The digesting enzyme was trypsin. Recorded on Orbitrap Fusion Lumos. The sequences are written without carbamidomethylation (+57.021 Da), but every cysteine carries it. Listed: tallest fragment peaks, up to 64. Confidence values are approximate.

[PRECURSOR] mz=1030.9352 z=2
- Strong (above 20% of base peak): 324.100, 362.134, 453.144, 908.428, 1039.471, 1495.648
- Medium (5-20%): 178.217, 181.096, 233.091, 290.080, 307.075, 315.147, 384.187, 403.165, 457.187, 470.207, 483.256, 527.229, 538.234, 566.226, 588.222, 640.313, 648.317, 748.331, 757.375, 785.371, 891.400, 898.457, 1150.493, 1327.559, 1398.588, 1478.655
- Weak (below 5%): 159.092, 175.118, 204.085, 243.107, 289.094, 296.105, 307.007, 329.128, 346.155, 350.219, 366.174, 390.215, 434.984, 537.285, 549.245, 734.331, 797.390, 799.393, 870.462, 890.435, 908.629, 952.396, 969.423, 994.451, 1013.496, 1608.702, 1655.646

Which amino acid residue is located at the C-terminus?
That is lysine (K).

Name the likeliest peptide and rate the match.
{"YCEIPACQMPGNLGCYK": "very high, 99%"}

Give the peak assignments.
int CQ	289.094
int CE	290.080
a_2	296.105
b_2	324.100
int PAC	329.128
int CEI	403.165
b_3	453.144
int PACQ	457.187
y_3	470.207
y_4	527.229
a_4	538.234
b_4	566.226
y_5	640.313
y_13^2	748.331
y_8-NH3	891.400
y_8	908.428
y_9	1039.471
y_10-NH3	1150.493
y_11	1327.559
y_12	1398.588
y_13	1495.648